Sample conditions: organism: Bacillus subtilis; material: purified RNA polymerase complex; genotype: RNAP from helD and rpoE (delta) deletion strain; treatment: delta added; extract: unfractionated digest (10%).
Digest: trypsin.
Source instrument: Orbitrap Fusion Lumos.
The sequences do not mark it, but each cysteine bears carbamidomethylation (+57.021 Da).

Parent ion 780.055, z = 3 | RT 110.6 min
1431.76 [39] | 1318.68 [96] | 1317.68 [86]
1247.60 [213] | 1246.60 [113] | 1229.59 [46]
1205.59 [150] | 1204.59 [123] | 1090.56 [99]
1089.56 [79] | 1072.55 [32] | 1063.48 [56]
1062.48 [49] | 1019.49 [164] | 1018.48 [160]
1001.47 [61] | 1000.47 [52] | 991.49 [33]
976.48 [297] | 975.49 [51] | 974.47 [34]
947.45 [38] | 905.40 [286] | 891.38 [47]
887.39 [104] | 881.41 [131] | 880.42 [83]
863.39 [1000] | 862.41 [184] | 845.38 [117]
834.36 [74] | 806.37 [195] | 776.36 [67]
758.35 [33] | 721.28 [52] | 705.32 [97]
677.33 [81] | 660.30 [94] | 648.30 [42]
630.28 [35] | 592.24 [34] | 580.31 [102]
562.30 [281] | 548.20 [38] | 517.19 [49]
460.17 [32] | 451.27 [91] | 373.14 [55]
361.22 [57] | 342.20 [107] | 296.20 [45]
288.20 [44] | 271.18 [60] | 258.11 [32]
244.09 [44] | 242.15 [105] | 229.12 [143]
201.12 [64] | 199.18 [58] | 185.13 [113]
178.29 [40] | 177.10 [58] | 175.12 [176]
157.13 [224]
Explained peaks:
* 175.12 = y1
* 288.20 = y2
* 451.27 = y3
* 580.31 = y4
* 880.42 = y7
* 185.13 = b2
* 242.15 = b3
* 648.30 = b7
* 776.36 = b8
* 905.40 = b9
* 1018.48 = b10
* 1246.60 = b12
* 271.18 = y2-NH3
* 562.30 = y4-H2O
* 677.33 = y5-NH3
* 806.37 = y6-NH3
* 862.41 = y7-H2O
* 863.39 = y7-NH3
* 758.35 = b8-H2O
* 887.39 = b9-H2O
* 1000.47 = b10-H2O
* 157.13 = a2
* 201.12 = int. LD-CO
* 229.12 = int. LD
* 244.09 = int. DQ
* 258.11 = int. QE
* 342.20 = int. ILD
* 373.14 = int. DQE
* 460.17 = int. SDQE
* 1001.47 = b10-H2O M+1
* 1019.49 = b10 M+1
Peptide: ALGFGSDQEILDLVGENEYLR
Match probability: 0.50
Lower-ranked matches: ALGFGSDQEIIDLVGENEYLR, probability 0.50
Mass alone cannot separate the I and L versions.